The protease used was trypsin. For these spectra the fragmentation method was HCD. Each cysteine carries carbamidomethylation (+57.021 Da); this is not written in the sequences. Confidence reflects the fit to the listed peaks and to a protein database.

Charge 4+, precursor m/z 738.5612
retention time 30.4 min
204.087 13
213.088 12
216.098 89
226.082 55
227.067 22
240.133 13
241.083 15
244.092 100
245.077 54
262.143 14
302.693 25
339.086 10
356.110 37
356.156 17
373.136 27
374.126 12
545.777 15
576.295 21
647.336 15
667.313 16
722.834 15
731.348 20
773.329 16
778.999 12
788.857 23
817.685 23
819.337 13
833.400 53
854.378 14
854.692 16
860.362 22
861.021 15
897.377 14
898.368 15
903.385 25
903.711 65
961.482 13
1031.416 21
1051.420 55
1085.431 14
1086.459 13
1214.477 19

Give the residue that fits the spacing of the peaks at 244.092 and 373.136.
Difference 129.044, in line with glutamate (E) (residue mass 129.043).

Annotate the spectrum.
{"a2": 216.10, "b2-H2O": 226.08, "b2-NH3": 227.07, "b2": 244.09, "internal ED": 245.08, "y2": 262.14, "b3-NH3": 356.11, "b3": 373.14, "y10++": 545.78, "y5": 576.30, "y6": 647.34, "y12++": 667.31, "y13-NH3++": 722.83, "y13++": 731.35, "y20+++": 779.00, "y14++": 788.86, "y8": 833.40, "y22+++": 860.36, "b23+++": 897.38, "y23+++": 903.39, "y9": 961.48, "y18-NH3++": 1031.42, "b17-NH3++": 1051.42}

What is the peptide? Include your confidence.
{"NEEEDQKEDEEDQNEEKGEAGKEDK": 0.99}

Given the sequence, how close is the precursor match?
+2.9 ppm, based on a calculated m/z of 738.5591.

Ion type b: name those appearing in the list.
b2, b3 and b23.

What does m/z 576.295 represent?
m/z: 576.295 | Ion: y5 | Description: the last 5 residues (GKEDK), charge 1+

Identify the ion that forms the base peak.
The peak at m/z 244.092 comes from b2, that is, the first 2 residues (NE), charge 1+.